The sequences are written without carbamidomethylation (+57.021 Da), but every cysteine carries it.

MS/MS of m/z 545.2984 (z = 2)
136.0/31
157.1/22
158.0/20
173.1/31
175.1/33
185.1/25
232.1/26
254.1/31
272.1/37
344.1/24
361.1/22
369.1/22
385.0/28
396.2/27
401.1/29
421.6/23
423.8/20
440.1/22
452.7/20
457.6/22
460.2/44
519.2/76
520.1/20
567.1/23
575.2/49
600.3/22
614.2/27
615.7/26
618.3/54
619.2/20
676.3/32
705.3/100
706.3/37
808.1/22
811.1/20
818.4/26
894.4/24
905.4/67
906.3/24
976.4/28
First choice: LASLSVGGETR
Chance of being right: 99%
PTMs: none
Elemental formula: C45H80N14O17
Monoisotopic mass: 1088.5826 Da
Precursor error: -0.3 ppm
Intensity explained: 51%
Cleavages seen: 7 of 10
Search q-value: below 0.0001
From protein: Methyltransferase type 11 (Tery_4314, Q10WR5)
Protein positions: 22-32
Taxon: Trichodesmium erythraeum
Precursor neutral mass: 1088.582 Da
Stretches of unproven order: G7-T10
Assignments:
157.1: a2 or y1-H2O
175.1: y1
185.1: b2
254.1: b3-H2O
272.1: b3
344.1: y7-H2O 2+
519.2: y5
520.1: y5 isotope
600.3: y6-H2O or a7
618.3: y6
619.2: y6 isotope
705.3: y7
706.3: y7 isotope
818.4: y8
905.4: y9
906.3: y9 isotope
976.4: y10

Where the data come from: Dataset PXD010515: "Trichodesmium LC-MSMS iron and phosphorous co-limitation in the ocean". Organism(s): Trichodesmium erythraeum IMS101. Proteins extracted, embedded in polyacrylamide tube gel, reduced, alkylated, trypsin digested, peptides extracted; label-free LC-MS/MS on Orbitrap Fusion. Recorded for this sample: strain: IMS101. Peptides were generated by digestion with trypsin. Instrument: Orbitrap Fusion. Fragments were measured at unit resolution, so match them within 0.5 m/z.